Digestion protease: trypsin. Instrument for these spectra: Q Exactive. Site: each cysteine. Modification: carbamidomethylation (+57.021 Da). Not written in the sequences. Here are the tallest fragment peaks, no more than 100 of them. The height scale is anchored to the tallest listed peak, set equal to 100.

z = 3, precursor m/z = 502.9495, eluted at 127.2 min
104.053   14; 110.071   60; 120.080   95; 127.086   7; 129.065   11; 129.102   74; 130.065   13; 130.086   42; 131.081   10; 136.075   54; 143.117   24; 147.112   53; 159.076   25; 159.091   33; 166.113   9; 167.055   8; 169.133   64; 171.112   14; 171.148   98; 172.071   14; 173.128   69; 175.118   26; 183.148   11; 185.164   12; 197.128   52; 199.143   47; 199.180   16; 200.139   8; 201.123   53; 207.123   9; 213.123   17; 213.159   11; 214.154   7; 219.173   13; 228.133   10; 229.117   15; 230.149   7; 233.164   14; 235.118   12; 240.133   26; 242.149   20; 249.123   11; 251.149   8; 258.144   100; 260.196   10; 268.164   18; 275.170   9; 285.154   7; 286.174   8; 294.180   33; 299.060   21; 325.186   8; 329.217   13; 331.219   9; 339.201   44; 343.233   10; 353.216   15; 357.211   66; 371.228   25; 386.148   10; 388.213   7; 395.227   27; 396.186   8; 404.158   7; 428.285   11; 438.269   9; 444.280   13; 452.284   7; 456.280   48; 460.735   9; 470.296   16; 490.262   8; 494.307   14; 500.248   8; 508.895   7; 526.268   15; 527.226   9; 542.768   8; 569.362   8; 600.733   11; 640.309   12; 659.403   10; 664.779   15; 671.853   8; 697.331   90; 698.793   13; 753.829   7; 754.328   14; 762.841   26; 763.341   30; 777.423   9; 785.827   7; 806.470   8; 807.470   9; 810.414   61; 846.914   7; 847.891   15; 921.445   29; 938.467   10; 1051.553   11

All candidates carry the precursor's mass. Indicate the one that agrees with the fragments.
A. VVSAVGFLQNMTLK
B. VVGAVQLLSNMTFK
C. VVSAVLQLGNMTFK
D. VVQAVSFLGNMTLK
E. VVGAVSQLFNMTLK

Choice C (VVSAVLQLGNMTFK).

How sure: very strong
Fragment assignments: 258.144: int(VSA), 171.148: a2, 120.080: imm. F, 697.331: y6, 129.102: y1-H2O, 357.211: b4, 810.414: y7, 147.112: y1, 456.280: b5, 199.143: b2, 339.201: b4-H2O, 130.086: y1-NH3, 294.180: y2, 921.445: y8-NH3, 395.227: y3, 240.133: int(VSA-H2O), 371.228: int(SAVL), 268.164: b3-H2O, 526.268: y4, 104.053: imm. M, 329.217: a4, 640.309: y5, 428.285: a5, 1051.553: y9, 938.467: y8, 460.735: y8-H2O^2, 438.269: b5-H2O, 286.174: b3, 569.362: b6, 285.154: int(LGN), 404.158: int(GNMT)